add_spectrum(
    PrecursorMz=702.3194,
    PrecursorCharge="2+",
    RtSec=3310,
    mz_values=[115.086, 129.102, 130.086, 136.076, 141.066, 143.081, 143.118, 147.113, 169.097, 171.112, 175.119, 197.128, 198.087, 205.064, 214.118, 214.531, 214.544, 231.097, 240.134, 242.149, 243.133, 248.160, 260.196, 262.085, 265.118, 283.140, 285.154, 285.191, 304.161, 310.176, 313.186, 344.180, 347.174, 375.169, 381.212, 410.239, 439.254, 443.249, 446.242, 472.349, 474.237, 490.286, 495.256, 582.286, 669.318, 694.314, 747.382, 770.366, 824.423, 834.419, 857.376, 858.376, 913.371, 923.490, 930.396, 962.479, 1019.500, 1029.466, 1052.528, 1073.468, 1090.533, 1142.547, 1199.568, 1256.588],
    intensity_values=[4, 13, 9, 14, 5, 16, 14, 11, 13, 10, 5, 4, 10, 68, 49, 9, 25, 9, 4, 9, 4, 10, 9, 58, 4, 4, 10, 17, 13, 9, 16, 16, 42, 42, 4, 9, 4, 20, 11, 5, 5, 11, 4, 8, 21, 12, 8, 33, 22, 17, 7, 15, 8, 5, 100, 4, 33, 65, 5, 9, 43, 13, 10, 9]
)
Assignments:
147.113  y1
310.176  y2
381.212  y3
495.256  y4
582.286  y5
669.318  y6
770.366  y7
930.396  y8
1029.466  y9
1142.547  y10
1199.568  y11
1256.588  y12
205.064  b2
262.085  b3
375.169  b4
474.237  b5
129.102  y1-18
130.086  y1-17
913.371  y8-17
141.066  b2-64
198.087  b3-64
410.239  b5-64
347.174  a4
446.242  a5
143.118  internal GL-28
171.112  internal GL
136.076  Imm-Y
Top hit: M[Oxidation]GGLVC[Carbamidomethyl]TSSNAYK
Reliability: 0.99
Also possible: none
Calculated monoisotopic mass: 1402.6221 Da; Error: +1.5 ppm; Bond coverage: 12 of 12; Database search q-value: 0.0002; Precursor neutral mass: 1402.624 Da; Residues whose order the peaks leave open: none

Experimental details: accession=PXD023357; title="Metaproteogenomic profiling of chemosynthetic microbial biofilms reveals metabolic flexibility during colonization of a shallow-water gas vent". Sample conditions: organism: microbial mat metagenome (Epsilon- and Gammaproteobacteria); material: filamentous microbial biofilm; setting: shallow-water marine gas vent, about 3 m depth; extract: total protein, Laemmli buffer and urea, in-gel trypsin digest; method: label-free nanoLC-MS/MS, C18, Q Exactive HF, data-dependent acquisition. Cleaved with trypsin.